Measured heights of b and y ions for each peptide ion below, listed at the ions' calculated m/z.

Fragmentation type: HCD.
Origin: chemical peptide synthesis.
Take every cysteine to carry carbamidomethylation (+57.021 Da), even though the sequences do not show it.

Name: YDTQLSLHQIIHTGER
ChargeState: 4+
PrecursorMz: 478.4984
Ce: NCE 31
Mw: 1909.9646
x: [175.119, 279.098, 300.148, 356.690, 361.183, 364.197, 401.891, 413.233, 430.902, 462.231, 468.597, 477.262, 544.965, 545.791, 583.308, 599.290, 602.333, 645.849, 702.391, 712.374, 766.421, 825.458, 953.516, 1090.575]
int: [17, 38, 19, 7, 25, 9, 3, 3, 11, 61, 17, 16, 6, 87, 9, 81, 21, 89, 100, 58, 12, 49, 48, 10]
ann: ["y1", "b2", "y5++", "y6++", "y3", "y9+++", "y10+++", "y7++", "y11+++", "y4", "y12+++", "y8++", "y14+++", "y9++", "y15+++", "y5", "y10++", "y11++", "y12++", "y6", "y13++", "y7", "y8", "y9"]

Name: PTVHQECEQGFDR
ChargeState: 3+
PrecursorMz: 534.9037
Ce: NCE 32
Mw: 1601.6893
x: [175.119, 199.108, 218.121, 282.150, 290.146, 311.651, 346.672, 426.687, 435.235, 437.214, 491.208, 494.236, 555.238, 563.294, 622.294, 653.267, 692.336, 702.802, 751.337, 753.326, 852.367, 911.368, 981.409, 1040.410, 1168.469]
int: [30, 10, 2, 17, 12, 2, 24, 18, 17, 14, 15, 100, 6, 8, 45, 30, 19, 8, 26, 18, 9, 26, 14, 13, 10]
ann: ["y1", "b2", "b4++", "b5++", "y2", "y5++", "b6++", "b7++", "b4", "y3", "b8++", "y4", "b9++", "b5", "y5", "y10++", "b6", "y11++", "y6", "y12++", "b7", "y7", "b8", "y8", "y9"]

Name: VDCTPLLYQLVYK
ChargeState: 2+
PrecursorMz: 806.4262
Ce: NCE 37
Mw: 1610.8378
x: [147.113, 215.103, 310.176, 375.133, 409.245, 476.181, 522.329, 568.839, 573.234, 650.387, 686.318, 813.451, 926.535, 1039.619, 1136.671, 1237.719, 1397.750]
int: [31, 100, 80, 57, 36, 6, 48, 11, 2, 30, 1, 66, 53, 22, 93, 9, 1]
ann: ["y1", "b2", "y2", "b3", "y3", "b4", "y4", "y9++", "b5", "y5", "b6", "y6", "y7", "y8", "y9", "y10", "y11"]

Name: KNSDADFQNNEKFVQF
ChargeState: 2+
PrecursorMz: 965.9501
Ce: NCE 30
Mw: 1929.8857
x: [166.086, 243.145, 294.145, 330.177, 393.213, 445.204, 510.723, 516.241, 540.282, 567.744, 631.268, 632.265, 668.377, 696.313, 769.847, 778.337, 797.419, 801.365, 819.381, 883.411, 906.395, 911.462, 1020.438, 1025.505, 1134.481, 1153.564, 1263.524, 1300.632, 1391.619, 1415.659]
int: [10, 26, 69, 14, 17, 49, 2, 26, 9, 5, 81, 15, 28, 10, 100, 37, 11, 4, 70, 43, 32, 7, 20, 11, 15, 5, 36, 10, 9, 2]
ann: ["y1", "b2", "y2", "b3", "y3", "b4", "b9++", "b5", "y4", "b10++", "b6", "b11++", "y5", "b12++", "b13++", "b7", "y6", "y13++", "b14++", "b15++", "b8", "y7", "b9", "y8", "b10", "y9", "b11", "y10", "b12", "y11"]

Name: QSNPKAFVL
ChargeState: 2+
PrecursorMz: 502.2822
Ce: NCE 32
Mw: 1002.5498
x: [132.102, 216.098, 231.170, 387.201, 427.194, 555.289, 577.371, 626.326, 674.424, 773.394, 788.466, 872.462]
int: [100, 24, 33, 5, 6, 5, 5, 20, 50, 45, 12, 13]
ann: ["y1", "b2", "y2", "b7++", "b4", "b5", "y5", "b6", "y6", "b7", "y7", "b8"]

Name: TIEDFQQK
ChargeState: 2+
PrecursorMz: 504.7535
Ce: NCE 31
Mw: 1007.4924
x: [147.113, 215.139, 275.171, 344.182, 403.230, 550.298, 665.325, 794.368, 907.452]
int: [4, 26, 12, 1, 4, 20, 20, 100, 4]
ann: ["y1", "b2", "y2", "b3", "y3", "y4", "y5", "y6", "y7"]

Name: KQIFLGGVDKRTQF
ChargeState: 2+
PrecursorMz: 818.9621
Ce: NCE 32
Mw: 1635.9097
x: [257.161, 370.245, 504.267, 517.313, 551.294, 560.809, 630.397, 634.343, 679.389, 690.885, 736.423, 754.915, 794.416, 950.505, 958.536, 1007.527, 1086.631, 1120.611, 1267.679, 1380.763, 1508.822]
int: [14, 31, 6, 19, 7, 7, 19, 7, 91, 20, 6, 14, 16, 22, 11, 100, 4, 56, 62, 47, 6]
ann: ["b2", "b3", "y9++", "b4", "y4", "y10++", "b5", "y11++", "y5", "y12++", "b13++", "y13++", "y6", "y8", "b9", "y9", "b10", "y10", "y11", "y12", "y13"]

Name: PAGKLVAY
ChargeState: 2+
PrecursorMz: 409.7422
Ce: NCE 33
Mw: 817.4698
x: [169.097, 182.081, 226.119, 234.152, 253.118, 283.687, 319.205, 352.187, 354.214, 465.271, 467.298, 566.366, 593.366, 637.403, 650.387, 721.424]
int: [31, 100, 11, 1, 41, 5, 4, 2, 38, 1, 30, 16, 3, 12, 10, 19]
ann: ["b2", "y1", "b3", "b5++", "y2", "b6++", "b7++", "y3", "b4", "y4", "b5", "b6", "y5", "b7", "y6", "y7"]